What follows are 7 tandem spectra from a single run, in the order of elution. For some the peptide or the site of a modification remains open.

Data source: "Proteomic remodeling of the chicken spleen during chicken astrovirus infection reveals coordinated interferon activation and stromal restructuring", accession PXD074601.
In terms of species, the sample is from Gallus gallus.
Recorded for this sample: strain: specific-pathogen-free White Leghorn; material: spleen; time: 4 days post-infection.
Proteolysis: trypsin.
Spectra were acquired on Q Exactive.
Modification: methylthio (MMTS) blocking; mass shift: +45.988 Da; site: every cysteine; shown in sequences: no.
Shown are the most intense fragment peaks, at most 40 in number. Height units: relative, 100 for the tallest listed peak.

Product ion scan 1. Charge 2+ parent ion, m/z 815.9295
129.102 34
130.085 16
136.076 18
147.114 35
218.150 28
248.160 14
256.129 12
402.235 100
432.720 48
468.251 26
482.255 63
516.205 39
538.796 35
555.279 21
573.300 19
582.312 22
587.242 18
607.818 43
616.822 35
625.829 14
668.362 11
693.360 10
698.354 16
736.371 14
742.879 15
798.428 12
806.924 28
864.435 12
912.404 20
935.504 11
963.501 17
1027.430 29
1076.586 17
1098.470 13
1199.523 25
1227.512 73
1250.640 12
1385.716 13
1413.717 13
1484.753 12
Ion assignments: y1 (147.114), y2 (218.150), y5 (555.279), y6 (668.362), b6 (736.371), b7 (864.435), b7²⁺ (432.720), b8 (963.501), b8²⁺ (482.255), b9 (1076.586), b9²⁺ (538.796), b10²⁺ (582.312), b11 (1250.640), b11²⁺ (625.829), b12 (1413.717), b13 (1484.753), b13²⁺ (742.879), y1-H2O (129.102), y1-NH3 (130.085), b11-H2O²⁺ (616.822), b12-H2O²⁺ (698.354), a8 (935.504), a12 (1385.716), p-H2O²⁺ (806.924), imm. Y (136.076)
Top hit: LRAEHEQVLSSYAK
Probability: 98%
Chemical formula: C71H115N21O23
Likely co-fragmented peptide: RDEDAPLDDAEPGTK (2+), giving y2 (248.160), y4 (402.235), b4 (516.205), b5 (587.242), b8 (912.404), b9 (1027.430), b10 (1098.470), b11 (1227.512)

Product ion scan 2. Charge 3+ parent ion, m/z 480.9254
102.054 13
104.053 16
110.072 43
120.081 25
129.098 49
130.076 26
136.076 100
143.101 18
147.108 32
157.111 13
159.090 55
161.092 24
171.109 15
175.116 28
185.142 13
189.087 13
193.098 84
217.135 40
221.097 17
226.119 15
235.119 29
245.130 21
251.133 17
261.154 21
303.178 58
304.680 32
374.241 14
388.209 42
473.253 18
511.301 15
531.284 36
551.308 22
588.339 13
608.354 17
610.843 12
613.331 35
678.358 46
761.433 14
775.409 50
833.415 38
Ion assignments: y2 (261.154), y3 (374.241), y4 (511.301), y5 (608.354), y5²⁺ (304.680), y10²⁺ (610.843), b7 (833.415), a2 (193.098), imm. H (110.072), imm. Y (136.076)
Top hit: GYEVLRDPHLNK
Probability: 90%
Chemical formula: C64H101N19O19

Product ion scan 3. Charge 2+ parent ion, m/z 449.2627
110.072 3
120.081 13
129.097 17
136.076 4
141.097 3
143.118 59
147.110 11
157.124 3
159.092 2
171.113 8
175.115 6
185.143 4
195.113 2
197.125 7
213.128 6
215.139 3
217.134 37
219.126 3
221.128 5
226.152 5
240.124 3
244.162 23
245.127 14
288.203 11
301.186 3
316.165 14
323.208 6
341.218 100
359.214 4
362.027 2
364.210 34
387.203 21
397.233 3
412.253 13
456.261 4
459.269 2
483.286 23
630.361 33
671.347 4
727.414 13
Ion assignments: y3 (341.218), y4 (412.253), y6 (630.361), y7 (727.414), y7²⁺ (364.210), b2 (171.113), y3-H2O (323.208), a2 (143.118), internal PP (195.113), internal PF-CO (217.134), internal PF (245.127), internal PFA (316.165), internal PFAA (387.203), imm. F (120.081)
Top hit: GIPFAAPPK
Probability: 99%
Chemical formula: C44H68N10O10

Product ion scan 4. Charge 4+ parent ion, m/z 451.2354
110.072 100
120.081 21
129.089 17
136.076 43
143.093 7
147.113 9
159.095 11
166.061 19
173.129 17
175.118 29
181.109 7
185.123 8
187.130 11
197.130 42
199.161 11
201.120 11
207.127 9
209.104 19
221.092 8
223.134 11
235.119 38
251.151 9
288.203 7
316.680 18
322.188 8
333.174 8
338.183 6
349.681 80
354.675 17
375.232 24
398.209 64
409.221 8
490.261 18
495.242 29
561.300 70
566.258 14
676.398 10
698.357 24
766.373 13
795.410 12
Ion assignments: y1 (175.118), y3 (375.232), y4 (490.261), y5 (561.300), y6 (698.357), y6²⁺ (349.681), y7 (795.410), y7²⁺ (398.209), b6-H2O²⁺ (316.680), internal AH-CO (181.109), internal AH (209.104), internal PH (235.119), internal HL (251.151), internal LAH (322.188), internal SLAH (409.221), imm. H (110.072)
Top hit: QLSLAHLEDPHADVTR
Probability: 90%
Chemical formula: C77H124N24O26

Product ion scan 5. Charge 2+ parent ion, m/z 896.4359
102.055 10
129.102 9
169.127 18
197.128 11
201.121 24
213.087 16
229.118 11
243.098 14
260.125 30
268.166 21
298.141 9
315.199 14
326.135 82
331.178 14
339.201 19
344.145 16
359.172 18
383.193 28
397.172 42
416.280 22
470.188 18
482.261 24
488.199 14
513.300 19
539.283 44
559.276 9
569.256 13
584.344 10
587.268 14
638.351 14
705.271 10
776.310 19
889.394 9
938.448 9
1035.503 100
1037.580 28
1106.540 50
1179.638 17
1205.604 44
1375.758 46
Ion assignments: y8 (938.448), y9 (1035.503), y10 (1106.540), y11 (1205.604), b2 (229.118), b5 (488.199), b6 (587.268), y1-H2O (129.102), b3-H2O (298.141), b5-H2O (470.188), b6-H2O (569.256), a1 (102.055), a2 (201.121), a6 (559.276), internal VAP (268.166), internal PGYEEE (705.271)
Top hit: EVSDGVVAPGYEEEALK
Probability: 90%
Chemical formula: C78H122N18O30

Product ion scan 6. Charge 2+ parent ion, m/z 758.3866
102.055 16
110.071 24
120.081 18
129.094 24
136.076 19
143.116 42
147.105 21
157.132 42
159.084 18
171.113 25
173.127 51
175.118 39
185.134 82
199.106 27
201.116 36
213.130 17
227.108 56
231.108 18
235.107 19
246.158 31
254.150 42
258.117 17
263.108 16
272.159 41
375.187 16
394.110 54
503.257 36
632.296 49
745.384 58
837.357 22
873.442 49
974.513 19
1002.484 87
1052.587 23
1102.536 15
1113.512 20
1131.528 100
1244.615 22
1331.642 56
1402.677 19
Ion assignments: y1 (175.118), y2 (246.158), y4 (503.257), y5 (632.296), y6 (745.384), y7 (873.442), y8 (1002.484), y9 (1131.528), y10 (1244.615), y11 (1331.642), y12 (1402.677), b3 (272.159), y9-H2O (1113.512), b3-H2O (254.150), a2 (157.132), imm. E (102.055)
Top hit: IASLEEQLEQEAR
Probability: 99%
Chemical formula: C63H106N18O25

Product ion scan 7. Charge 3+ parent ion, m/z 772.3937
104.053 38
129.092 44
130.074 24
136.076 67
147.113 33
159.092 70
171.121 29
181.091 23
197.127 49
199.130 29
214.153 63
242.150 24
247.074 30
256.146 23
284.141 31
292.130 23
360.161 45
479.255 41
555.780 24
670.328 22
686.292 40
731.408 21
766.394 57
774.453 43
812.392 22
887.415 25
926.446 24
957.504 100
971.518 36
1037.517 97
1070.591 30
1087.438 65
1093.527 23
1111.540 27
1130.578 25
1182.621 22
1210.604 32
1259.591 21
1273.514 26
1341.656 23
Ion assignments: y1 (147.113), y6 (731.408), y8 (957.504), y8²⁺ (479.255), y19²⁺ (1037.517), b2 (242.150), b11-NH3 (1111.540), b11-H2O²⁺ (555.780), b12-NH3 (1210.604), b13-NH3 (1341.656), b16-H2O²⁺ (812.392), b18-H2O²⁺ (926.446), a2 (214.153), p-H2O³⁺ (766.394), imm. M (104.053), imm. W (159.092)
Top hit: QLSASARPTESVMPEGVEWIK
Probability: 60%